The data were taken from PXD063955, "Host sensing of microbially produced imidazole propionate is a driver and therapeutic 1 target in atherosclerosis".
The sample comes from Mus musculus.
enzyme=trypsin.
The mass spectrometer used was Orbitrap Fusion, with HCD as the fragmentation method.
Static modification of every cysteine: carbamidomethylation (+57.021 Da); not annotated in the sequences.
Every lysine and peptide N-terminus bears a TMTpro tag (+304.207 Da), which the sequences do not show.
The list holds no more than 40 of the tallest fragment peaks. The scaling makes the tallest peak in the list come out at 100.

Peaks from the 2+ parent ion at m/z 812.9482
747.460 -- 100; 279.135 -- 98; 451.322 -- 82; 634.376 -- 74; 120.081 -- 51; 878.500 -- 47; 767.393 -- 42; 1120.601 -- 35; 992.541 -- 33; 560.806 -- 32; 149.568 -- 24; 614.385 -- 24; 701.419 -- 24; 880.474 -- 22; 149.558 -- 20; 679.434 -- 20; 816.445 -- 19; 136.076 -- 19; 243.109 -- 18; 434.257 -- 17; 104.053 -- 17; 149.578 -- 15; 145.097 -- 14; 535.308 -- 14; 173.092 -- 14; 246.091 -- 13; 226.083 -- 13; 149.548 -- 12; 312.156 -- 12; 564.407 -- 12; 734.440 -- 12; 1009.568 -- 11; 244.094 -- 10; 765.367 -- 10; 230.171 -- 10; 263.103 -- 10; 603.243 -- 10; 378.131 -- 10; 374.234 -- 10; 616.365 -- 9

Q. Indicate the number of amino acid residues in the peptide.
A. 11 residues long.

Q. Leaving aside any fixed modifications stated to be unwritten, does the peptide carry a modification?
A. No modifications to list.

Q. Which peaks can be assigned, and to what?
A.
  279.135 y2 +PY
  434.257 b1 +E
  535.308 b2 +T
  634.376 b3 +V
  747.460 b4 +I
  878.500 b5 +M
  992.541 b6 +N
  1120.601 b7 +Q
  616.365 b3-H2O
  243.109 internal NQ
  246.091 internal MN
  104.053 M immonium
  136.076 Y immonium

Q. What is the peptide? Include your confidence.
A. ETVIMNQILPY, 0.99

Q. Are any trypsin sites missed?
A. There are none.

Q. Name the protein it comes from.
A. Serine/threonine-protein phosphatase 2A 65 kDa regulatory subunit A beta isoform (Ppp2r1b, Q7TNP2), residues 331 to 341.

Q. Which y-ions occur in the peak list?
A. y2.

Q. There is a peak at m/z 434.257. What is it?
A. m/z 434.257 = b1; the first residue (E), charge 1+.